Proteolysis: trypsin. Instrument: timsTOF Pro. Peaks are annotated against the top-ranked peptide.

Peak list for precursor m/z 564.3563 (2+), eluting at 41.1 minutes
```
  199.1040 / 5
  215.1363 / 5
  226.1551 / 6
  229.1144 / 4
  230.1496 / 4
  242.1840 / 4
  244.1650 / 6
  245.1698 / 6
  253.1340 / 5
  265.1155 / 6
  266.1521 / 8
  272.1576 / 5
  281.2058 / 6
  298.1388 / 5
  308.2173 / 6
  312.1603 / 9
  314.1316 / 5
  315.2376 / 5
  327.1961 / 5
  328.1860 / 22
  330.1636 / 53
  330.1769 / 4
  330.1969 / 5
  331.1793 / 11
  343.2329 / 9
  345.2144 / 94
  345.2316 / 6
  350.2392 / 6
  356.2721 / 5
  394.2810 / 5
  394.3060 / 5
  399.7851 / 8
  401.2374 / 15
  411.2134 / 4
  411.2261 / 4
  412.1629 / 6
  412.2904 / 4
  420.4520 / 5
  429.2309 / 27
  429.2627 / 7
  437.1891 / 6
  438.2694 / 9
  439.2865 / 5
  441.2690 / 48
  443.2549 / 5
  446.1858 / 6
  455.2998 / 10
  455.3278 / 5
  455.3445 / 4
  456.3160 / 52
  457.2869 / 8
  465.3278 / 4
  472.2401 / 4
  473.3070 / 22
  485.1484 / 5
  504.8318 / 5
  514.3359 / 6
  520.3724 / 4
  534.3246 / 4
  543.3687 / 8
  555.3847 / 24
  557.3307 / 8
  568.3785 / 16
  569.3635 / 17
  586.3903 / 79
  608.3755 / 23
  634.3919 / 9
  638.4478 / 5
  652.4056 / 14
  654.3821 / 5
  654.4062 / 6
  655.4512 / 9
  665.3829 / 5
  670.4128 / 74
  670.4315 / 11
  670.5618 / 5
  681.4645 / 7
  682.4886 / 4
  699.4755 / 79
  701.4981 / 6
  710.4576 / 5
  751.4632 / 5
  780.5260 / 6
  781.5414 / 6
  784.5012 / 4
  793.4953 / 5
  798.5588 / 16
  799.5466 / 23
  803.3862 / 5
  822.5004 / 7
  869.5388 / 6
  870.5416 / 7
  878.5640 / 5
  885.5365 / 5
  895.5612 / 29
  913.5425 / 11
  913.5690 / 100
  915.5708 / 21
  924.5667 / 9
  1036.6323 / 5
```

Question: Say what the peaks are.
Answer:
- 244.17: y2 +PK
- 345.21: y3 +T
- 473.31: y4 +K
- 586.39: y5 +L
- 699.48: y6 +I
- 350.24: y6(2+)
- 798.56: y7 +V
- 913.57: y8 +D
- 457.29: y8(2+)
- 215.14: b2 +TL
- 330.16: b3 +D
- 429.23: b4 +V
- 226.16: y2-H2O
- 328.19: y3-NH3
- 455.30: y4-H2O
- 568.38: y5-H2O
- 569.36: y5-NH3
- 681.46: y6-H2O
- 780.53: y7-H2O
- 895.56: y8-H2O
- 504.83: y9-H2O(2+)
- 312.16: b3-H2O
- 411.23: b4-H2O
- 401.24: a4
- 230.15: int. KT
- 242.18: int. LK
- 343.23: int. LKT
- 441.27: int. LDVI
- 456.32: int. ILKT

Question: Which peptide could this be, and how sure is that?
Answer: TLDVILKTPK - 0.99

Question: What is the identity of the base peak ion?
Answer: The ion at m/z 913.5690 is y8, corresponding to the last 8 residues (DVILKTPK), charge 1+.

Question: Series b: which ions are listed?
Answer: b2, b3 and b4.

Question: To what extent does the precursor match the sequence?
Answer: theoretical_mz=564.3554; error=+1.7 ppm.